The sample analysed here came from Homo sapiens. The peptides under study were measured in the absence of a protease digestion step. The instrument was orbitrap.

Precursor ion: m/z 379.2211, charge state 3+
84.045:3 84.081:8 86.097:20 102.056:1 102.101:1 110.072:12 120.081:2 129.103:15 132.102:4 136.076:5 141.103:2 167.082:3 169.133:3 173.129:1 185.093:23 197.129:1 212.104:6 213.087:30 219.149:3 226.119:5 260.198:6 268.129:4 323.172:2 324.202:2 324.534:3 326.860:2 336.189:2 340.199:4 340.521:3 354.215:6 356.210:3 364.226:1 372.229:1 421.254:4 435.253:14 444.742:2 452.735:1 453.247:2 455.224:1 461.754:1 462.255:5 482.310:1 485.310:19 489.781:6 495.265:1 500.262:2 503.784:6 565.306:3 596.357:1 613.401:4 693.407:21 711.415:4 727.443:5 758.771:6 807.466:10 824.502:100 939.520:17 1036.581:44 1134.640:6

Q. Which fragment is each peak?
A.
132.102  y_1
260.198  y_2
485.310  y_4
613.401  y_5
727.443  y_6
364.226  y_6 2+
824.502  y_7
939.520  y_8
1036.581  y_9
197.129  b_2
807.466  y_7-NH3
461.754  y_8-NH3 2+
169.133  a_2
185.093  int(PD-CO)
212.104  int(PN)
213.087  int(PD)
226.119  int(PQ)
340.199  int(PNK)
354.215  int(KPQ)
455.224  int(DPNK)
482.310  int(KPQK)
565.306  int(PNKPQ)
693.407  int(PNKPQK)
84.045  Imm-Q-NH3
84.081  Imm-K-NH3
86.097  Imm-L/I

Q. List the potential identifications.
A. VPDPNKPQKL
Assignment confidence: very high, 99%

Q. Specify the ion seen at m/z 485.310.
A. m/z 485.310 corresponds to y_4, i.e. the last 4 residues (PQKL), charge 1+.

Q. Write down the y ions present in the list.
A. y1, y2, y4, y5, y6, y7, y8 and y9.

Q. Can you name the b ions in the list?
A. b2.

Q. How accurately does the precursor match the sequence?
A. +1.5 ppm, based on a calculated m/z of 379.2205.